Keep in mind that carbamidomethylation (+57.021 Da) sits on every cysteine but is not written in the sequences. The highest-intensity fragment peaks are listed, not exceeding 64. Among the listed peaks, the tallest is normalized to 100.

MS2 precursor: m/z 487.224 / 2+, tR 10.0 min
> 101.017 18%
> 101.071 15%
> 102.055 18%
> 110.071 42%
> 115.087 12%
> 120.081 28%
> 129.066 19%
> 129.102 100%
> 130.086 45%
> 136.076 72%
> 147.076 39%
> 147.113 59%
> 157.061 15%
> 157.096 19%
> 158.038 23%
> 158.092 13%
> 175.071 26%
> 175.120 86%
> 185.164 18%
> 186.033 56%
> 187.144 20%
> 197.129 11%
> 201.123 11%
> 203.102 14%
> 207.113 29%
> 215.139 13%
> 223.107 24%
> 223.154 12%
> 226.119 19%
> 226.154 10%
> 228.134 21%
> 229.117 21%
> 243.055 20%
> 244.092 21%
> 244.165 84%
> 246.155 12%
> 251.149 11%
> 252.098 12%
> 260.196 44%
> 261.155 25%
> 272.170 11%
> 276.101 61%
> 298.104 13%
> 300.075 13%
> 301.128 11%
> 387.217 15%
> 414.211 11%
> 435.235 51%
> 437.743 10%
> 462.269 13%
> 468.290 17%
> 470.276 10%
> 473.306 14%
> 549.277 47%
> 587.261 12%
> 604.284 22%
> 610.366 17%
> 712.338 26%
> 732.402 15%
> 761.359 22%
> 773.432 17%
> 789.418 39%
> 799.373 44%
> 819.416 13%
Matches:
1) SSSYNPYR | very high
Theoretical neutral mass: 972.4301 Da; Explained intensity: 26%; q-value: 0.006; Protein: AP-4 complex subunit mu (AP4M, Q9SB50); Protein positions: 429-436; Taxon: Arabidopsis thaliana; Observed mass: 972.433 Da
Peaks accounted for: 175.120 = y1, 136.076 = Imm-Y, 435.235 = y3, 549.277 = y4, 799.373 = y6, 147.076 = a2, 175.071 = b2, 712.338 = y5, 244.092 = b3-H2O, 157.061 = b2-H2O, 158.092 = y1-NH3

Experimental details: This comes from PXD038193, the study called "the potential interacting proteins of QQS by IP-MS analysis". Material from Arabidopsis thaliana was analysed. Enzymatic digestion was performed using trypsin. The measurements used LTQ as the mass spectrometer and HCD for fragmentation.